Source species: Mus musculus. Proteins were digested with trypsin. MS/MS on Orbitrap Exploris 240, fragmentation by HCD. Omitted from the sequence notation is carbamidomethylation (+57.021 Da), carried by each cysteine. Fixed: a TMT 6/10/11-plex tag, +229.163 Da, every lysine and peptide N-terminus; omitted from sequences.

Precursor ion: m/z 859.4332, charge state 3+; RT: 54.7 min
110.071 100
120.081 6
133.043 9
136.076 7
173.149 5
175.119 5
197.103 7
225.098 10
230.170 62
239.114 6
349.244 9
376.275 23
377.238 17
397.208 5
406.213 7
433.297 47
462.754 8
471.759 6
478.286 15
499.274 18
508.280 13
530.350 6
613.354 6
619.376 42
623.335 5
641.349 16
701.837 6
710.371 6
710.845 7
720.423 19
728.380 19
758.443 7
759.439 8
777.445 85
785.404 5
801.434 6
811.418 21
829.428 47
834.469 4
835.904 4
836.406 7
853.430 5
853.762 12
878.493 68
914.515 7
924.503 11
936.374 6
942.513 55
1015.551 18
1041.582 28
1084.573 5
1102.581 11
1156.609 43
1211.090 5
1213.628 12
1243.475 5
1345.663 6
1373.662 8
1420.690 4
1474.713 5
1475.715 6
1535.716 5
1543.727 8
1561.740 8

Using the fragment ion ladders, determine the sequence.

For precursor m/z 859.4332 and charge 3+: neutral mass 2575.278 Da.

y series, read from the C-terminus, starting from water plus a proton (19.018):
y1 376.275: +357.257 = K(+229.16)
y2 433.297: +57.022 = G
y3 619.376: +186.079 = W
y4 720.423: +101.047 = T
y5 777.445: +57.022 = G
y6 878.493: +101.048 = T
y7 1015.551: +137.058 = H
y8 1102.581: +87.030 = S
y ion 1420.690: +318.109 = a stretch of undetermined residues
y ion 1535.716: +115.026 = D
Mass difference, last y ion to MH+: 1040.57 = a stretch of undetermined residues

Start at 1.007 (a proton) and follow the b series from the N-terminus:
b1 377.238: +376.231 = F with the terminal +229.16
b2 478.286: +101.048 = T
b3 641.349: +163.063 = Y
b4 728.380: +87.031 = S
b5 829.428: +101.048 = T
b6 942.513: +113.085 = L/I
b7 1041.582: +99.069 = V
b8 1156.609: +115.027 = D
b9 1213.628: +57.019 = G
b10 1373.662: +160.034 = C(+57.02)
b11 1474.713: +101.051 = T
b12 1561.740: +87.027 = S

The match is the peptide FTYSTLVDGCTSHTGTWGK. Its calculated mass is 2575.278 Da. The masses do not tell L from I, so that choice is not read from the ladders.

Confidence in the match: 0.99
What each peak is:
- imm. H, 110.071
- imm. F, 120.081
- imm. C(cam), 133.043
- imm. Y, 136.076
- int SH-CO, 197.103
- int SH, 225.098
- whole tag, 230.170
- int HT, 239.114
- a1, 349.244
- y1, 376.275
- b1, 377.238
- y2, 433.297
- b2, 478.286
- y7-H2O++, 499.274
- y7++, 508.280
- a3, 613.354
- y3, 619.376
- b3-H2O, 623.335
- b3, 641.349
- y11-H2O++, 701.837
- b4-H2O, 710.371
- y11++, 710.845
- y4, 720.423
- b4, 728.380
- y5-H2O, 759.439
- y5, 777.445
- a5, 801.434
- b5-H2O, 811.418
- b5, 829.428
- parent-H2O+++, 853.430
- parent-NH3+++, 853.762
- y6, 878.493
- a6, 914.515
- b6-H2O, 924.503
- b6, 942.513
- y7, 1015.551
- b7, 1041.582
- y8-H2O, 1084.573
- y8, 1102.581
- b8, 1156.609
- b9, 1213.628
- y10-H2O, 1345.663
- b10, 1373.662
- y11, 1420.690
- b11, 1474.713
- b11 isotope, 1475.715
- y12, 1535.716
- b12-H2O, 1543.727
- b12, 1561.740